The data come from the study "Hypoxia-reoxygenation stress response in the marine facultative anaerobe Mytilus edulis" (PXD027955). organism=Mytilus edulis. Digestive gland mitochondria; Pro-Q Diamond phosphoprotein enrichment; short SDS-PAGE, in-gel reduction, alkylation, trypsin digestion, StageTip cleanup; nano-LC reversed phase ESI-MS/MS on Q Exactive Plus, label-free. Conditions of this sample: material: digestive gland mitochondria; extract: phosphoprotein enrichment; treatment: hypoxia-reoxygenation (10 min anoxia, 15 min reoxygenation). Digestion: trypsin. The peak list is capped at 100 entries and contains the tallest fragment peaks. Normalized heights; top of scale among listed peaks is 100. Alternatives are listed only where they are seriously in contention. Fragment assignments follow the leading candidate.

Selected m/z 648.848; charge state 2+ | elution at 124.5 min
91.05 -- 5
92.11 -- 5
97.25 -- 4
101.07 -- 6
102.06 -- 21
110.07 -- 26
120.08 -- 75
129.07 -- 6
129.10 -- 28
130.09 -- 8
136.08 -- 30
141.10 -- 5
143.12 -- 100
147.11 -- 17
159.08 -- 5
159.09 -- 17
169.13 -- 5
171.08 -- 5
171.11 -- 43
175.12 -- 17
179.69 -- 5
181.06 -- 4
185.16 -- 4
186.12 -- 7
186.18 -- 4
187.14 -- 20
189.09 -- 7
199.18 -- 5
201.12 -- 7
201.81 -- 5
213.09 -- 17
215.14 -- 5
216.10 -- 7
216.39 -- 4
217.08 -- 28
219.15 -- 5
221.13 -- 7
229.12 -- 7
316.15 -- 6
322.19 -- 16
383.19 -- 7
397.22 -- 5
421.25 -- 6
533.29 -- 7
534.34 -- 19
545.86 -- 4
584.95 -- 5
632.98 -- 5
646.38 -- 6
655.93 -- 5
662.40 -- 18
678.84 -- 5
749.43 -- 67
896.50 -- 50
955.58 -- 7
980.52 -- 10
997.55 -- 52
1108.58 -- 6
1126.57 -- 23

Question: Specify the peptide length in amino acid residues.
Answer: It has 11 residues.

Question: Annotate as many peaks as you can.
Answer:
* 101.07 = imm Q
* 102.06 = imm E
* 120.08 = imm F
* 143.12 = a2
* 171.11 = b2
* 175.12 = y1
* 216.10 = int SQ
* 322.19 = y2
* 383.19 = b4-H2O
* 421.25 = y3
* 534.34 = y4
* 662.40 = y5
* 749.43 = y6
* 896.50 = y7
* 980.52 = y8-NH3
* 997.55 = y8
* 1108.58 = y9-H2O

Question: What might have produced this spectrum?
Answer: GLETFSQLVFR
Chance of being right: 99%

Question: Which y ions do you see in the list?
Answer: y1, y2, y3, y4, y5, y6, y7 and y8.